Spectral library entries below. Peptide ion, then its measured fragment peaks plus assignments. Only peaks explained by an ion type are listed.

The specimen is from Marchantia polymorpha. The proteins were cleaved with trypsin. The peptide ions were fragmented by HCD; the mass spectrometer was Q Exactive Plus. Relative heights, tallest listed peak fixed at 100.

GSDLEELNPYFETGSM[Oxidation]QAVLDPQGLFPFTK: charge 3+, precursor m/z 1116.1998
147.112	7	y(1)
226.117	9	PQ internal
243.132	7	LE internal
248.158	13	y(2)
260.087	7	b(3)
283.138	9	PQG internal
373.169	9	b(4)
396.223	6	y(7)-H2O^2
484.200	9	b(5)-H2O
492.279	93	y(4)
502.211	9	b(5)
517.784	29	y(9)^2
537.233	6	PYFE internal
543.289	7	PQGLF internal
613.243	8	b(6)-H2O
631.250	11	b(6)
639.347	30	y(5)
640.342	10	PQGLFP internal
726.332	6	b(7)-H2O
744.335	20	b(7)
809.453	17	y(7)
840.369	8	b(8)-H2O
841.352	15	b(8)-NH3
858.378	19	b(8)
1034.562	100	y(9)
1149.585	42	y(10)
1262.674	41	y(11)
1361.744	27	y(12)
Match probability: 0.99

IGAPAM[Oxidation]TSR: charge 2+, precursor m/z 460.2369
141.102	7	AP-CO internal
143.118	3	a(2)
169.097	9	AP internal
171.113	69	b(2)
175.118	14	y(1)
242.149	12	b(3)
307.666	24	y(6)-CH4SO^2
339.665	100	y(6)^2
363.197	5	y(3)
375.184	11	y(7)^2
446.236	5	y(4)-CH4SO
510.232	9	y(4)
517.273	9	y(5)-CH4SO
581.270	20	y(5)
614.325	43	y(6)-CH4SO
678.323	43	y(6)
742.383	28	y(8)-CH4SO
749.357	5	y(7)
806.381	37	y(8)
Match probability: 0.99

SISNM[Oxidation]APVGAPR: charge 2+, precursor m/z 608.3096
173.128	72	a(2)
175.118	13	y(1)
201.123	23	b(2)
202.082	7	SN internal
226.119	5	GAP internal
262.086	5	NM[Oxidation] internal
272.171	20	y(2)
349.117	13	SNM[Oxidation] internal
400.228	17	y(4)
420.155	9	SNM[Oxidation]A internal
576.310	8	precursor-CH4SO^2
596.350	100	y(6)
667.387	47	y(7)
750.423	5	y(8)-CH4SO
814.420	14	y(8)
928.461	7	y(9)
951.500	17	y(10)-CH4SO
1015.495	31	y(10)
Match probability: 0.99